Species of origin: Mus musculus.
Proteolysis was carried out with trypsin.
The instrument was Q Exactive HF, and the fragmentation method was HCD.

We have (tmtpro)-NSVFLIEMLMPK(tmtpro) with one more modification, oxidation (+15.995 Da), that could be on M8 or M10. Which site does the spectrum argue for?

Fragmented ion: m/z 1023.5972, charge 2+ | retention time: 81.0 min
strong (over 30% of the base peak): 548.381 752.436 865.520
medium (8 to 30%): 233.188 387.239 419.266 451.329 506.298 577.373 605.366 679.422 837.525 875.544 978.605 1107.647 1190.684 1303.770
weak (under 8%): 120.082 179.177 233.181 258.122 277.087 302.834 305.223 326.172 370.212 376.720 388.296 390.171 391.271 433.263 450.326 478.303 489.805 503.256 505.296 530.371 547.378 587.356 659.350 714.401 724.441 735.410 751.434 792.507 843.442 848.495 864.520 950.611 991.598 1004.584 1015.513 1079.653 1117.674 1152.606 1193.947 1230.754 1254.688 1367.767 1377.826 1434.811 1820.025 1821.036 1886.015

The modification is on M8: (tmtpro)-NSVFLIEM(ox)LMPK(tmtpro). Modification at M8 explains y3+ at 679.422, y4+ at 792.507 and b8+ at 1254.688; modification at M10 does not.

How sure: 99%
Annotation: F immonium at 120.082, internal-EM(ox) at 277.087, internal-IEM(ox) at 390.171, a1+ at 391.271, b1+ at 419.266, y1+ at 451.329, a2+ at 478.303, internal-LIEM(ox) at 503.256, b2+ at 506.298, y2-H2O+ at 530.371, y2+ at 548.381, a3+ at 577.373, b3-H2O+ at 587.356, b3+ at 605.366, y3+ at 679.422, a4+ at 724.441, b4-NH3+ at 735.410, b4+ at 752.436, y4+ at 792.507, a5+ at 837.525, b5-NH3+ at 848.495, b5+ at 865.520, y5-CH4SO+ at 875.544, a6+ at 950.611, b6+ at 978.605, precursor-CH4SO++ at 991.598, y6-CH4SO+ at 1004.584, a7+ at 1079.653, b7+ at 1107.647, y7-CH4SO+ at 1117.674, b8-CH4SO+ at 1190.684, y8-CH4SO+ at 1230.754, b8+ at 1254.688, b9-CH4SO+ at 1303.770, b9+ at 1367.767, y9-CH4SO+ at 1377.826, b10-CH4SO+ at 1434.811